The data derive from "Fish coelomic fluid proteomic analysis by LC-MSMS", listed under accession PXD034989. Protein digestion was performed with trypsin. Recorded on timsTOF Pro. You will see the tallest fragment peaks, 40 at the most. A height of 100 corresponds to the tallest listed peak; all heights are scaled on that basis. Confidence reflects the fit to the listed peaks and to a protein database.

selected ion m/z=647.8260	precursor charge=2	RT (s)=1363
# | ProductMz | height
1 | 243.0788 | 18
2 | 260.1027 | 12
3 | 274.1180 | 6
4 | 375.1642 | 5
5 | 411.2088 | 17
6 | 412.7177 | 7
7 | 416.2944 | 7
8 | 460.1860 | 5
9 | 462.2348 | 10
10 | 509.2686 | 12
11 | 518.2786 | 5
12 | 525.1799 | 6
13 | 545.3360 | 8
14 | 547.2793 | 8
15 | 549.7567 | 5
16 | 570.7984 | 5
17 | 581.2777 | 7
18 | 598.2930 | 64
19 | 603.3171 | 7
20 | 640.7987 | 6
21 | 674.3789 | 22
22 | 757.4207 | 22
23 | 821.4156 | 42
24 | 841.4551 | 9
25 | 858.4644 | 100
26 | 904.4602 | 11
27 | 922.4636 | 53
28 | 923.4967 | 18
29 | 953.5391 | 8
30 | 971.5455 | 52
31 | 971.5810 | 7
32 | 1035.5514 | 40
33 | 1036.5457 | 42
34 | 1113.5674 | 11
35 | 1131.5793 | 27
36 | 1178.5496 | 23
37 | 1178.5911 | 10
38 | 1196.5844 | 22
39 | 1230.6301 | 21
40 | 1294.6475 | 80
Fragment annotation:
y3 416.2944
y4 545.3360
y5 674.3789
y6 821.4156
y6^2 411.2088
y7 922.4636
y8 1035.5514
y8^2 518.2786
y9^2 598.2930
b2 260.1027
y6-64 757.4207
y7-64 858.4644
y7-18 904.4602
y8-64 971.5455
y8-18^2 509.2686
y9-64 1131.5793
y9-17 1178.5496
precursor 1294.6475
y8+i 1036.5457
Sequence: VC(+57.02)LTM(+15.99)EEIKR
P(correct): 0.99
Chemical formula: C53H95N15O18S2
Monoisotopic mass: 1293.6421 Da
Precursor mass error: -3.6 ppm
Bond coverage: 7 of 9
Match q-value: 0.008
Protein: Complement C3-like (LOC113065133, A0A6P6M5W1)
Observed mass: 1293.637 Da